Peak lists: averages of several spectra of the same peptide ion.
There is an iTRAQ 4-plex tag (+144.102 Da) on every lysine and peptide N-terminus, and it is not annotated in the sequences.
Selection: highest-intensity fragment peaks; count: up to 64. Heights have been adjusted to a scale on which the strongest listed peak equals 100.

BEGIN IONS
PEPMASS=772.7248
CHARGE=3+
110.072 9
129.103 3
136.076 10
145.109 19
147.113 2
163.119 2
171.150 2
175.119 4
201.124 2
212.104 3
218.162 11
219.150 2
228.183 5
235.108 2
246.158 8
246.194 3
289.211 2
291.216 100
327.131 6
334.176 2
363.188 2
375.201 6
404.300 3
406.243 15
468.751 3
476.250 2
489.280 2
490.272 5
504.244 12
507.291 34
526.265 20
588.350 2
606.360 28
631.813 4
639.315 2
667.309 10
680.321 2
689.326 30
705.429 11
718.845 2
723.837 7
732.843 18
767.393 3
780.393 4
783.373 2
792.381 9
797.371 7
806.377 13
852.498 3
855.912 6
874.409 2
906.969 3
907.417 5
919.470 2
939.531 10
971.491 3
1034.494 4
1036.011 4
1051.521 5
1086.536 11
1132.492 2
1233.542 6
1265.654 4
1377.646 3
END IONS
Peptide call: TEEYIRDPNDSFVVTDK, 99%
Molecular formula: C96[13C]6H158N24[15N]2O35; Matched intensity: 84%; Bonds covered: 15 of 16; Residues whose order the peaks leave open: P8-N9
Peak annotations:
y1	291.22
y3	507.29
b10²⁺	689.33
y4	606.36
b7²⁺	526.27
intact tag	145.11
b11²⁺	732.84
y2	406.24
b12²⁺	806.38
b3	504.24
a1	218.16
y5	705.43
imm(Y)	136.08
b4	667.31
y7	939.53
b1	246.16
b11-H2O²⁺	723.84
b12-H2O²⁺	797.37
b13²⁺	855.91
int DPN	327.13
b2	375.20
b7	1051.52
y10	1265.65
b9²⁺	631.81
b5	780.39
y16²⁺	1036.01
b7-NH3	1034.49
y6	852.50
int PN	212.10
b6²⁺	468.75
y14²⁺	906.97
y15²⁺	971.49
b10	1377.65
int SF	235.11
int SFV	334.18
b10-H2O²⁺	680.32
a4	639.32
y3-H2O	489.28
y4-H2O	588.35
a3	476.25
int VT	201.12
b6-NH3	919.47

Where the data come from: Sample from Plasmodium falciparum. Fragmentation by HCD.